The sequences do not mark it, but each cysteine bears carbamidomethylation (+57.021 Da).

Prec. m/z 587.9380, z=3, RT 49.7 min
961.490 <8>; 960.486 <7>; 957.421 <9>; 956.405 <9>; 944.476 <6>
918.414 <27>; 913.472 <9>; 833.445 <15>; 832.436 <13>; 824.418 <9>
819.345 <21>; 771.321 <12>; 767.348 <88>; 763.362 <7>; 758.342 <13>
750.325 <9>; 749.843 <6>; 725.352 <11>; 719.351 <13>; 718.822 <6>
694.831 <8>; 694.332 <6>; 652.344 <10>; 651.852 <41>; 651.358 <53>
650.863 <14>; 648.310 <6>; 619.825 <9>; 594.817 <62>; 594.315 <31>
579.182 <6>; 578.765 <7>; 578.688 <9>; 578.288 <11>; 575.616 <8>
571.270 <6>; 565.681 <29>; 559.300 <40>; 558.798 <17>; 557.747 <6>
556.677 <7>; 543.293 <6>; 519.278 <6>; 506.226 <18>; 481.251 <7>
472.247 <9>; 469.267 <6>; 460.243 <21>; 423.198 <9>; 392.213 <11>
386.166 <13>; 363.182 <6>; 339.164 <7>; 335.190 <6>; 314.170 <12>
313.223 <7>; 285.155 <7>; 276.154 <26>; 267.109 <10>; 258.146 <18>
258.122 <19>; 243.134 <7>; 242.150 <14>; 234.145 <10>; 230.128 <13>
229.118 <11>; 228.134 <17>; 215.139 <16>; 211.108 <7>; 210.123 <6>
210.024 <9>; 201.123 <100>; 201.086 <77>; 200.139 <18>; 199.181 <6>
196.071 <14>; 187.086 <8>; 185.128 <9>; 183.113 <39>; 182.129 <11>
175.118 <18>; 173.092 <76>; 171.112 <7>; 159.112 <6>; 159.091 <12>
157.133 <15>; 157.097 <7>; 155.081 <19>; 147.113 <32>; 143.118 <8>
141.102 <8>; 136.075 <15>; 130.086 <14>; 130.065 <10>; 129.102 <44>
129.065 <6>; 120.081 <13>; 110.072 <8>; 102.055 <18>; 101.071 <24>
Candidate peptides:
#1 DLPSRADEDANWGTSK 99%
Mods: none | Monoisotopic mass: 1760.7966 Da | Mass error: -2.5 ppm | Explained intensity: 24% | Bond coverage: 8 of 15 | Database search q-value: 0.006 | From protein: Uncharacterized protein (AXG93_517s1380, A0A176VJN6) | Position in protein: 212-227 | Organism: Marchantia polymorpha
Annotated peaks: {"102.055": "imm E", "129.102": "y(1)-H2O", "130.086": "y(1)-NH3", "147.113": "y(1)", "159.091": "imm W", "201.123": "a(2)", "211.108": "b(2)-H2O", "229.118": "b(2)", "234.145": "y(2)", "285.155": "b(5)^2", "335.190": "y(3)", "392.213": "y(4)", "578.288": "y(5)", "718.822": "y(13)^2", "758.342": "y(14)-H2O^2", "767.348": "y(14)^2"}

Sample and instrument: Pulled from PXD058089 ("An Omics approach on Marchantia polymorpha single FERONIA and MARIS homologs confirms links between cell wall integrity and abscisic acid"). Taxon: Marchantia polymorpha. Recorded for this sample: run type: fraction series; material: thallus with rhizoids; pooled conditions: Tak-1, Tak-2, Mpfer-1, Mpmri-1; extract: strong cation exchange fractionation; fraction: SCX fraction 6. Protease for the digest: trypsin. Acquisition: HCD on Q Exactive Plus.